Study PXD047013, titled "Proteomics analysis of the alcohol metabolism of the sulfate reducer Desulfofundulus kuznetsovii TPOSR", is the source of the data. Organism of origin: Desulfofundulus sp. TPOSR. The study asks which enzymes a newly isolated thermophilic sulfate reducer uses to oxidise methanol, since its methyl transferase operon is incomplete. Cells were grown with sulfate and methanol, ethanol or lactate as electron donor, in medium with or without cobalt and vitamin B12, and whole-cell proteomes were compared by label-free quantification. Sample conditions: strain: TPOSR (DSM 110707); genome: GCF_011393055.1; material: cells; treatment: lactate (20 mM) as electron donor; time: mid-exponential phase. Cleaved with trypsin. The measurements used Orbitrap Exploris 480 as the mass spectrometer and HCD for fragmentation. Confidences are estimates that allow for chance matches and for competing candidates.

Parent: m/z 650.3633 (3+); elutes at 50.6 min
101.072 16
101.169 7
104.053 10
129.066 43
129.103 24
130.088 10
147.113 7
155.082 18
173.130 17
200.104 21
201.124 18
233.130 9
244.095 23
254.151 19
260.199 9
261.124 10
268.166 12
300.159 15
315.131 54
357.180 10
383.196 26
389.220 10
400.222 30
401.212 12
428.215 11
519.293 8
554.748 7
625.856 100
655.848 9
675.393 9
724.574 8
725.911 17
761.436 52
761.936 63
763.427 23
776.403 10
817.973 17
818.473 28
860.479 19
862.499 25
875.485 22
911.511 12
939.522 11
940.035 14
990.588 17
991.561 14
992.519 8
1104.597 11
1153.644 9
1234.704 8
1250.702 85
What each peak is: {"y1 +K": 147.113, "y2 +L": 260.199, "y4 +QM": 519.293, "y6 +LM": 763.427, "y7 +V": 862.499, "y8 +K": 990.588, "y9 +Y": 1153.644, "y10 +P": 1250.702, "y10++": 625.856, "y11++ +V": 675.393, "y12++ +T": 725.911, "y13++ +A": 761.436, "y14++ +I": 817.973, "y15++ +D": 875.485, "y17++ +GA": 939.522, "b2 +AG": 129.066, "b3 +A": 200.104, "b4 +D": 315.131, "b5 +I": 428.215, "y1-H2O": 129.103, "y1-NH3": 130.088, "a2": 101.072, "a5": 400.222, "internal TV-CO": 173.130, "internal TV": 201.124, "internal PY-CO": 233.130, "internal GAD": 244.095, "internal PY": 261.124, "internal ADI": 300.159, "internal GADI": 357.180, "internal PYK": 389.220, "imm M": 104.053, "y13++ M+1": 761.936, "y14++ M+1": 818.473}
Candidate peptides: {"AGADIATVPYKVLMQMLK": "99%"}
Elemental formula: C88H149N21O24S2
Calculated monoisotopic mass: 1948.0526 Da
Intensity explained: 80%
Bond coverage: 15 of 17
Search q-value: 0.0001
Protein: Probable transaldolase (tal, A0A1M6KCQ2)
Location: 177-194
Measured neutral mass: 1948.068 Da